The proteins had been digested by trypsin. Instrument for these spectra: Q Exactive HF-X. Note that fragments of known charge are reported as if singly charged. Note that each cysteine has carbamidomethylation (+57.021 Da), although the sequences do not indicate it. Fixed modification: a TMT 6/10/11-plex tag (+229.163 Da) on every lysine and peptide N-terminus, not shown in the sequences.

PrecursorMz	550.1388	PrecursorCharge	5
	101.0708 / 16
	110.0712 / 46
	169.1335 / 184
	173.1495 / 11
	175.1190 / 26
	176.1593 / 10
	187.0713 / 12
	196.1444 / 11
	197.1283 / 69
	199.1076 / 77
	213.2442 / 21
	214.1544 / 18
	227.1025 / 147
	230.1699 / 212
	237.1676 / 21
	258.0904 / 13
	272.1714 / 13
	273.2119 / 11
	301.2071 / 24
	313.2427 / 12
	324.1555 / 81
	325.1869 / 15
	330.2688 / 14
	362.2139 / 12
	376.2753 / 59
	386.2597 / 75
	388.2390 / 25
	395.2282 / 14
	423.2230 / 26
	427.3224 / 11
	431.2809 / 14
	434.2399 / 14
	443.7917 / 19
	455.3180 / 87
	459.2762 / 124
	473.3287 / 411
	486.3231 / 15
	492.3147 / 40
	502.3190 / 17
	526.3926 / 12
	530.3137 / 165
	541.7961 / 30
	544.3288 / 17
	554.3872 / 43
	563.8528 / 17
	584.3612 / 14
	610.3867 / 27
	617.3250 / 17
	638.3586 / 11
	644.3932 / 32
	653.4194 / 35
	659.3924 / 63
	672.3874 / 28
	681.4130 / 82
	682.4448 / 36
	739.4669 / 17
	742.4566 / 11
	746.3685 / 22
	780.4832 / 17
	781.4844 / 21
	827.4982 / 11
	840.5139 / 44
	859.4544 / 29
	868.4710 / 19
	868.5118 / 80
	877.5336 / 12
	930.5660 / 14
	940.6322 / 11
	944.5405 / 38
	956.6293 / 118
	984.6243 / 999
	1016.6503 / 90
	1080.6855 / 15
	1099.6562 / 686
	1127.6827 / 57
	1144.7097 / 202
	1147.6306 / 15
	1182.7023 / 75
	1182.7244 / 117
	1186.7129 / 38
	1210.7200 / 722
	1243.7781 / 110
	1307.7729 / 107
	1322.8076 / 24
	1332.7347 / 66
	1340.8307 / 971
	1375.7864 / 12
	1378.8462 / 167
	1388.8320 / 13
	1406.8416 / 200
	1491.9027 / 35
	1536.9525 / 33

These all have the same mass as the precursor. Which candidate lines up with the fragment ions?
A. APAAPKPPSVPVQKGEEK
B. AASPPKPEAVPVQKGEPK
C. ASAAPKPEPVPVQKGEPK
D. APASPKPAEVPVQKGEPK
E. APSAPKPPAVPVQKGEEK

Choice C (ASAAPKPEPVPVQKGEPK). The counts of b and y ions that match are 2 for A, 12 for B, 17 for C, 11 for D and 2 for E.

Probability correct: 0.99
Peaks accounted for:
m/z 376.28: y1
m/z 473.33: y2
m/z 237.17: y2++
m/z 659.39: y4
m/z 1016.65: y5
m/z 1144.71: y6
m/z 1243.78: y7
m/z 1340.83: y8
m/z 1536.95: y10
m/z 301.21: b1
m/z 388.24: b2
m/z 459.28: b3
m/z 530.31: b4
m/z 984.62: b6
m/z 1210.72: b8
m/z 1307.77: b9
m/z 1406.84: b10
m/z 455.32: y2-H2O
m/z 584.36: y3-H2O
m/z 1127.68: y6-NH3
m/z 563.85: y6-H2O++
m/z 1388.83: b10-H2O
m/z 273.21: a1
m/z 431.28: a3
m/z 502.32: a4
m/z 956.63: a6
m/z 1182.72: a8
m/z 1378.85: a10
m/z 169.13: int. PV-CO
m/z 187.07: int. GE
m/z 197.13: int. PV
m/z 199.11: int. PE-CO
m/z 227.10: int. PE
m/z 324.16: int. PEP
m/z 325.19: int. PVQ
m/z 423.22: int. PEPV
m/z 486.32: int. QK
m/z 544.33: int. KGE
m/z 672.39: int. QKGE
m/z 681.41: int. PKPE
m/z 682.44: int. PVQK
m/z 739.47: int. PVQKG
m/z 868.51: int. PVQKGE
m/z 877.53: int. PKPEPV
m/z 101.07: immonium Q
m/z 230.17: cleaved tag